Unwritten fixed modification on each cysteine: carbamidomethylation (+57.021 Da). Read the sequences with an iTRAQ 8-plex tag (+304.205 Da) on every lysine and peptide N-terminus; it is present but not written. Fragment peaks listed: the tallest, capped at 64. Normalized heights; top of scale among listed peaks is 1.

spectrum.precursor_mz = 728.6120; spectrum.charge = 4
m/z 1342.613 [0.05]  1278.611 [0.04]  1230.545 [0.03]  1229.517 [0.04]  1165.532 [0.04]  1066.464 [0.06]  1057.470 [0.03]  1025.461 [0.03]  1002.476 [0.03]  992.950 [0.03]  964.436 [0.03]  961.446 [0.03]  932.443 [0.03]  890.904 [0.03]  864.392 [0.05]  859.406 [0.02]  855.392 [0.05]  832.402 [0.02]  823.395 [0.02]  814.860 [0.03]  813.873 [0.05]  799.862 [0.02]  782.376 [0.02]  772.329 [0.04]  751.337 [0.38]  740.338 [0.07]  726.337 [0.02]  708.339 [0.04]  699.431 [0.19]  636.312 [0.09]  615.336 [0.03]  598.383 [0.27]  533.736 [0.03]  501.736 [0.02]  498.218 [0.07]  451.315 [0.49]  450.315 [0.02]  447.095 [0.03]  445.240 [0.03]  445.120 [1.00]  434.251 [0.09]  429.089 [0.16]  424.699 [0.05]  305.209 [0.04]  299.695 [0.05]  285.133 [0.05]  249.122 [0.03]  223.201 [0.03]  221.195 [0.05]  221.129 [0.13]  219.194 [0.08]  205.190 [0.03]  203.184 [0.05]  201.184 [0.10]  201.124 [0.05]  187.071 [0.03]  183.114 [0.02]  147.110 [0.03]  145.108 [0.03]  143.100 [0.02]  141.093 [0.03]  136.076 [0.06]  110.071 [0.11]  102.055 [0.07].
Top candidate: ESDDPM(ox)AYIHFTAEGEVTFK
Estimated confidence: high
Modified residues: oxidation on M6 | Chemical formula: C116[13C]14H195N29[15N]2O42S | Theoretical neutral mass: 2910.4207 Da | Error: -0.6 ppm | Matched intensity: 55% | Protein: Endoplasmin (Hsp90b1, Q66HD0) | Location: 365-384 | Observed mass: 2910.419 Da
Fragment ions: imm. E = 102.055, imm. H = 110.071, imm. Y = 136.076, int VT-H2O = 183.114, int EG = 187.071, int VT = 201.124, int FT-CO = 221.129, int FT = 249.122, int HF = 285.133, y2^2+ = 299.695, cleaved tag = 305.209, b1 = 434.251, y1 = 451.315, y2 = 598.383, b3 = 636.312, y3 = 699.431, b10^2+ = 740.338, b4 = 751.337, b11^2+ = 813.873, b12-H2O^2+ = 855.392, b12^2+ = 864.392, b13-H2O^2+ = 890.904, b14^2+ = 964.436, b15^2+ = 992.950, b7-CH4SO = 1002.476, b16^2+ = 1057.470, b7 = 1066.464, b8-CH4SO = 1165.532, b8 = 1229.517, b9-CH4SO = 1278.611, b9 = 1342.613

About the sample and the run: Organism of origin: Rattus rattus. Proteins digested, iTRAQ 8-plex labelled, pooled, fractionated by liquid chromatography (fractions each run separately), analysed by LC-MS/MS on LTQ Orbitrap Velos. The sample: material: INS-1E insulinoma cells; strain: INS-1E. Peptides were produced with trypsin as the protease. Note that the data were acquired on LTQ Orbitrap Velos with HCD fragmentation.